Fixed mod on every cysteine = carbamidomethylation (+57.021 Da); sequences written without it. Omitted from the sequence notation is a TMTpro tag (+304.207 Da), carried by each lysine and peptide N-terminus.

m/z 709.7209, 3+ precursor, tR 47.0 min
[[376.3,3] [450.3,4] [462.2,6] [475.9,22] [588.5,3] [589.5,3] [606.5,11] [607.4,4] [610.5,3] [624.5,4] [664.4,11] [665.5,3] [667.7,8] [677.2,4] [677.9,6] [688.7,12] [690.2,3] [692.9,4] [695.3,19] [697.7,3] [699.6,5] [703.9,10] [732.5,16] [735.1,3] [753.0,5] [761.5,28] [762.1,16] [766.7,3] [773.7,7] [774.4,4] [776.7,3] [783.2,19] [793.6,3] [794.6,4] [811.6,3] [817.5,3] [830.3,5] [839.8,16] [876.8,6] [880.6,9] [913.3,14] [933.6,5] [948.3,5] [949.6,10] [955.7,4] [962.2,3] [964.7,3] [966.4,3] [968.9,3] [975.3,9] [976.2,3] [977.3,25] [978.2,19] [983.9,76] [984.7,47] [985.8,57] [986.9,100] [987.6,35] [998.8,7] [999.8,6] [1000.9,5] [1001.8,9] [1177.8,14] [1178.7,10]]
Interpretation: ATETSRPSLSETLFQR (0.99)
Cleavages seen: 11 of 15 | Protein match: Phosphatidylinositol 3,4,5-trisphosphate 5-phosphatase 1 (INPP5D, Q92835) | Species: Homo sapiens | Order not fixed by the main ion series: T2-E3, T4-S5, P7-L9
Labelled peaks: {"376.3": "b1", "450.3": "y3", "475.9": "b6^2", "588.5": "b3-18", "606.5": "b3", "607.4": "b3 13C", "624.5": "b9^2", "664.4": "y5", "665.5": "y5 13C", "667.7": "y11^2", "703.9": "p-18^3", "732.5": "b11^2", "761.5": "y13^2", "783.2": "b12^2", "793.6": "y6", "794.6": "b5", "839.8": "b13^2", "876.8": "y15^2", "880.6": "y7", "913.3": "b14^2", "933.6": "b6-17", "977.3": "b15^2", "1177.8": "y10", "1178.7": "y10 13C"}

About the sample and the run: organism=Homo sapiens. The study maps protein targets of stereochemically defined, alkyne-tagged tryptoline acrylamide electrophiles (stereoprobes) in human cancer cells. It combines protein-directed and cysteine-directed activity-based protein profiling of compound-treated cells. Each run appears to combine several compound treatments in one multiplexed sample. The sample: strain: Ramos; material: cells. Proteolytic enzyme: trypsin. Precursors were fragmented using CID. Fragment tolerance: 0.5 m/z.